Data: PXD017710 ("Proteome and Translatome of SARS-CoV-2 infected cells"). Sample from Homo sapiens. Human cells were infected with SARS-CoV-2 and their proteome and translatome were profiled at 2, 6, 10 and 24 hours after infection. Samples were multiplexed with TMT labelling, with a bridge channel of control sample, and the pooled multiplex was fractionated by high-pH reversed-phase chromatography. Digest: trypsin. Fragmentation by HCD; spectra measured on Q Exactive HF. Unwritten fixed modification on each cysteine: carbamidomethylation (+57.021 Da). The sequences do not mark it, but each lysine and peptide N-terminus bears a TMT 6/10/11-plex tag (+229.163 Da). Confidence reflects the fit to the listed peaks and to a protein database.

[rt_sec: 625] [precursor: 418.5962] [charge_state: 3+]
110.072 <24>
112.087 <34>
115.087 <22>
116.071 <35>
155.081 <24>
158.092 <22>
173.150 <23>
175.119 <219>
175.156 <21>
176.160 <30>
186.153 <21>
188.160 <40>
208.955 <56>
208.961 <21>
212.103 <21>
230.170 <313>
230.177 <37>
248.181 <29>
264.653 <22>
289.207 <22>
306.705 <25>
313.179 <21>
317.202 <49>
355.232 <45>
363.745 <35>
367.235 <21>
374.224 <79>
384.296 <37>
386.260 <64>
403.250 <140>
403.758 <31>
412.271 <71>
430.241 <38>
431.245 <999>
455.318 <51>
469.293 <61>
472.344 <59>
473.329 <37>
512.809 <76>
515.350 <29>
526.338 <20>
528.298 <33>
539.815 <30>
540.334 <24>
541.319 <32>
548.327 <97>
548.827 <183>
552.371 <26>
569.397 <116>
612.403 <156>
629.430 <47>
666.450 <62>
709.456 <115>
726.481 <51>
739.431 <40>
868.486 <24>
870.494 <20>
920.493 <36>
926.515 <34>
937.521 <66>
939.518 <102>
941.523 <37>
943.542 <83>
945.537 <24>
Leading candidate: SGGPPPKR
ID confidence: secure
Modified residues: only the fixed ones; Elemental formula: C50[13C]8H98N14[15N]2O14; Precursor error: +0.8 ppm; Species: Homo sapiens; Measured neutral mass: 1252.767 Da
Fragment matches:
y1	175.119
y3	629.430
y4	726.481
y4++	363.745
y5++	412.271
y7++	469.293
b1	317.202
b2	374.224
b3	431.245
b4	528.298
b7++	540.334
y1-NH3	158.092
y2-NH3	515.350
y3-NH3	612.403
y3-NH3++	306.705
y4-NH3	709.456
y4-NH3++	355.232
y5-NH3++	403.758
a1	289.207
a3	403.250
int. GP	155.081
int. GGP	212.103
int. PK	455.318
int. PPK	552.371
immonium R-NH3	112.087
intact tag	230.170